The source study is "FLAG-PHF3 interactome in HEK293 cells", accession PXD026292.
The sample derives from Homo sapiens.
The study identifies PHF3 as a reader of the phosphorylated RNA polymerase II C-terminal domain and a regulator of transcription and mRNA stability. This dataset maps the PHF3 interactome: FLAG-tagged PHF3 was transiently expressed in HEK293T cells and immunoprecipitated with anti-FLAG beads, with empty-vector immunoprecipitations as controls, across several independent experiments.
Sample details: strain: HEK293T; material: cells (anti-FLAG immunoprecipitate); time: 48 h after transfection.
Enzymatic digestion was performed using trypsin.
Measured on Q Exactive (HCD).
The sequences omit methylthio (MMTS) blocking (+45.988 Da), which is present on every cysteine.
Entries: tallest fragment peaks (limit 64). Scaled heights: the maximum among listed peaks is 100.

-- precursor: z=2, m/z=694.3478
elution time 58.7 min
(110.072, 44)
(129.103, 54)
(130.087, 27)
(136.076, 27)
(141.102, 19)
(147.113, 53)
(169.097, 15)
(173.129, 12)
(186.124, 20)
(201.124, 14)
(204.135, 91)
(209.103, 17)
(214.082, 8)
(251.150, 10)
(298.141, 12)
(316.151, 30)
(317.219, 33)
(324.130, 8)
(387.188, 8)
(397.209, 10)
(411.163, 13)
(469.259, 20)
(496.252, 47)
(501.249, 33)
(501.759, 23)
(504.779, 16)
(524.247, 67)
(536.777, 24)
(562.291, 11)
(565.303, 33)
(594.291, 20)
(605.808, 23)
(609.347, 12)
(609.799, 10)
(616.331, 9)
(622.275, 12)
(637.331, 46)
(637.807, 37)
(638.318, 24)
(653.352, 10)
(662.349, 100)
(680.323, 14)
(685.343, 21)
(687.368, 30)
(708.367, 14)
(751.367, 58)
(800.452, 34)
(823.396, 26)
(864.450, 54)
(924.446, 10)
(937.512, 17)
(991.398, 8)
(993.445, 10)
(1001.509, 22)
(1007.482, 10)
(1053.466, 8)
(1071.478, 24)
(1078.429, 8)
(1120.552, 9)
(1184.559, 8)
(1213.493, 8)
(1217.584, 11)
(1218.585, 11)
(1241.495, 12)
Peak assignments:
y1 147.113
y2 204.135
y3 317.219
y5 565.303
y6 680.323
y7 751.367
y8 864.450
y9 1001.509
y10++ 536.777
y11++ 594.291
y12++ 637.807
b2 201.124
b3 316.151
b4 387.188
b5 524.247
b6 637.331
b7 708.367
b8 823.396
b9 924.446
b10 1071.478
b11 1184.559
y1-H2O 129.103
y1-NH3 130.087
y2-H2O 186.124
y6-CH4SO 616.331
y7-CH4SO 687.368
y8-CH4SO 800.452
y9-CH4SO 937.512
y10-CH4SO++ 504.779
y11-CH4SO++ 562.291
y12-CH4SO++ 605.808
b3-H2O 298.141
b10-CH4SO 1007.482
b10-H2O 1053.466
a2 173.129
a5 496.252
parent-CH4SO++ 662.349
parent-H2O++ 685.343
int AH 209.103
int HL 251.150
int DAH 324.130
int SDAH 411.163
imm H 110.072
Peptide: ISDAHLADTM(ox)IGK
Match probability: 0.99
Mods: oxidation on M10
Formula: C58H98N16O21S
Monoisotopic mass: 1386.6813 Da
Explained intensity: 80%
Bond coverage: 12 of 12
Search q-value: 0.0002
Organism: Homo sapiens
Observed mass: 1386.681 Da
Order not shown by the fragments: none